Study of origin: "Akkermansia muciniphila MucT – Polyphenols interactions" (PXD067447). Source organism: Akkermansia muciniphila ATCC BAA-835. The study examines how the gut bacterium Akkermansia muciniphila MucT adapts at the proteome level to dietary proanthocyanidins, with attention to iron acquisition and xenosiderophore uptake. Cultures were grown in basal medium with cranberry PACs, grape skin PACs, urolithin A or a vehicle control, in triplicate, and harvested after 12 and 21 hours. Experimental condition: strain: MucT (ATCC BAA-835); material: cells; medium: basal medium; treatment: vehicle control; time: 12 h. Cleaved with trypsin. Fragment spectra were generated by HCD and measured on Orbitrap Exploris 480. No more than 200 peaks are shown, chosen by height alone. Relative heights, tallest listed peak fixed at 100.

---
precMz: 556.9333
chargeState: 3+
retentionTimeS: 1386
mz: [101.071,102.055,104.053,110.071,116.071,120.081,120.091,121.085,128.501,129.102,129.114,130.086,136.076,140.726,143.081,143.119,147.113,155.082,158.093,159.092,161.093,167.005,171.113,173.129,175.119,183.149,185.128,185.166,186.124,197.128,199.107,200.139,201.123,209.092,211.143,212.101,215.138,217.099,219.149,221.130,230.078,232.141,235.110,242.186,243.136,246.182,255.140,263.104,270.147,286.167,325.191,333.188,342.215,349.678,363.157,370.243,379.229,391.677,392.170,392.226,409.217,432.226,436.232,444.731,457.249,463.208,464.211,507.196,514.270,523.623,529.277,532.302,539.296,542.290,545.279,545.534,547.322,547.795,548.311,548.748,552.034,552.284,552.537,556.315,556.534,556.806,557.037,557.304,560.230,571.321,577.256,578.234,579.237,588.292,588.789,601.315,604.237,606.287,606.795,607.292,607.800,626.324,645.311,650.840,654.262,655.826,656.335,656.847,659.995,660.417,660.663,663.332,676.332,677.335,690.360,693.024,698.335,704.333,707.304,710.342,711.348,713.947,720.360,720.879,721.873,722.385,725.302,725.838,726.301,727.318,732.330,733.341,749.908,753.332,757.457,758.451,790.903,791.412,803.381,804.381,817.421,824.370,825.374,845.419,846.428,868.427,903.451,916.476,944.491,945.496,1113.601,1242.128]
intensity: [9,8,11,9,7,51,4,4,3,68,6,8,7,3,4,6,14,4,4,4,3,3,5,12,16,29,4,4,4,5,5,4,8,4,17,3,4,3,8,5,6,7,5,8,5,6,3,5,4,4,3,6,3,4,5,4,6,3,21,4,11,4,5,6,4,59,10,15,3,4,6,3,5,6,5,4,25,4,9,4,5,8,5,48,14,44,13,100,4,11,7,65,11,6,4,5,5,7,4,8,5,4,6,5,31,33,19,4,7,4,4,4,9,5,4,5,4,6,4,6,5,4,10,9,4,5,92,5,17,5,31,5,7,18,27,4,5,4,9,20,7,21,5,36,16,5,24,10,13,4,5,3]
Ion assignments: 101.07 imm(Q) | 120.08 imm(F) | 121.09 imm(F) M+1 | 129.11 imm(R) | 158.09 y(1)-17 | 175.12 y(1) | 232.14 y(2) | 242.19 b(2) | 363.16 y(6)^2+ | 370.24 b(3) | 463.21 y(4) | 464.21 y(4) M+1 | 542.29 b(5) | 560.23 y(5)-18 | 578.23 y(5) | 579.24 y(5) M+1 | 725.30 y(6) | 726.30 y(6) M+1 | 732.33 b(7) | 817.42 a(8) | 824.37 y(7) | 825.37 y(7) M+1 | 845.42 b(8) | 846.43 b(8) M+1 | 944.49 b(9) | 945.50 b(9) M+1
Call: LKQGDSCIVFDGC[Propionamide]GR
Estimated confidence: 70%
Could also be: anything else [30%]
Neutral mass: 1667.778 Da